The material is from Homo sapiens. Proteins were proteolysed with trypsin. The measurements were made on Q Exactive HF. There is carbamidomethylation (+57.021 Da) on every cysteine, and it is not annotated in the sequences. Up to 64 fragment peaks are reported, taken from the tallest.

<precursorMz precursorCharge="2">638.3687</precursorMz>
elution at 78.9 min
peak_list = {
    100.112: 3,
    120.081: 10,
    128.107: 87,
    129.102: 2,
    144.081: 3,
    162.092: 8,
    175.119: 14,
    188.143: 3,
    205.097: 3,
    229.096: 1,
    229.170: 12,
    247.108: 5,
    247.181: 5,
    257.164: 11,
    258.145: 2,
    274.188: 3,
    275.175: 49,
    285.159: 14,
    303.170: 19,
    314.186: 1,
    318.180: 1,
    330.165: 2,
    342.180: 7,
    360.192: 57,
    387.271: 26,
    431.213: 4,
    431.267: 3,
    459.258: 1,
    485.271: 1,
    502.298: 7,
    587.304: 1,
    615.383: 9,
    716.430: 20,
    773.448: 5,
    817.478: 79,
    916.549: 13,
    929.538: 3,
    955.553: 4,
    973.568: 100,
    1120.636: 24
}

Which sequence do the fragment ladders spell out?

The precursor is at m/z 638.3687, its charge is 2+, and its neutral mass is 1274.723 Da.

We read the y series from the C-terminus, starting from water plus a proton (19.018):
y1 175.119: +156.101 = R
y2 274.188: +99.069 = V
y3 387.271: +113.083 = L/I
y4 502.298: +115.027 = D
y5 615.383: +113.085 = L/I
y6 716.430: +101.047 = T
y7 817.478: +101.048 = T
y8 916.549: +99.071 = V
y9 973.568: +57.019 = G
y10 1120.636: +147.068 = F
Subtracting the last y ion from MH+: 155.09 = L/I with the terminal +42.01

Reading the b ions from the N-terminus, with a proton (1.007) as the start:
b ion 303.170: +302.163 = a gap of unknown composition
b ion 360.192: +57.022 = G
b ion 459.258: +99.066 = V

Matched peptide: [+42.0106]-IFGVTTLDIVR. Calculated mass: 1274.723 Da. These steps cannot tell L from I.

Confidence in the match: strong
Peak assignments:
| m/z | ion |
|---|---|
| 120.08 | Imm-F |
| 128.11 | a1 |
| 175.12 | y1 |
| 205.10 | int FG |
| 257.16 | y2-NH3 |
| 258.15 | int GVT |
| 274.19 | y2 |
| 275.18 | a2 |
| 285.16 | b2-H2O |
| 303.17 | b2 |
| 330.17 | int TLD |
| 342.18 | b3-H2O |
| 360.19 | b3 |
| 387.27 | y3 |
| 431.21 | int TTLD |
| 431.27 | a4 |
| 459.26 | b4 |
| 485.27 | y4-NH3 |
| 502.30 | y4 |
| 615.38 | y5 |
| 716.43 | y6 |
| 817.48 | y7 |
| 916.55 | y8 |
| 955.55 | y9-H2O |
| 973.57 | y9 |
| 1120.64 | y10 |